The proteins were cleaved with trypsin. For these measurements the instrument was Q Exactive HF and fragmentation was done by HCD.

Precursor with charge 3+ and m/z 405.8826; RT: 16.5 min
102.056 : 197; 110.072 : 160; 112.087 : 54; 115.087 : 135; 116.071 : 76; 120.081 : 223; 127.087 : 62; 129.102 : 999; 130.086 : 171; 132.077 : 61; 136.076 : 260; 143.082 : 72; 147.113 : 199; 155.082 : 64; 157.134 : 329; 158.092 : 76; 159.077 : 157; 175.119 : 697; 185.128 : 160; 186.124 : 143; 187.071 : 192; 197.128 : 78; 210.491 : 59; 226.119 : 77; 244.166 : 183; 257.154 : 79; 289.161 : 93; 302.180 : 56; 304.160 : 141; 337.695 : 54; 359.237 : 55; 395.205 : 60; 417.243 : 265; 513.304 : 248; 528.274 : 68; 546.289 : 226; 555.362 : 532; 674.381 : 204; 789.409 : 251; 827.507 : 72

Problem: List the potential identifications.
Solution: NQAIDKELER
Probability correct: 0.99
Other contenders: none

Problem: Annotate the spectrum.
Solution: 175.119 is y1, 417.243 is y3, 789.409 is y6, 546.289 is y4, 674.381 is y5, 102.056 is immonium E, 304.160 is y2, 158.092 is y1-NH3, 528.274 is y4-H2O, 395.205 is y6++, 337.695 is y5++, 112.087 is immonium R-NH3

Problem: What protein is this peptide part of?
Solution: G-protein alpha subunit (PTTT1_LOCUS7783, A0A8J9X190), residues 16 to 25.

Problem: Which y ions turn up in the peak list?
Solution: y1, y2, y3, y4, y5 and y6.

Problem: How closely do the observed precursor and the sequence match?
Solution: Error in ppm: +0.4 (calculated m/z 405.8824).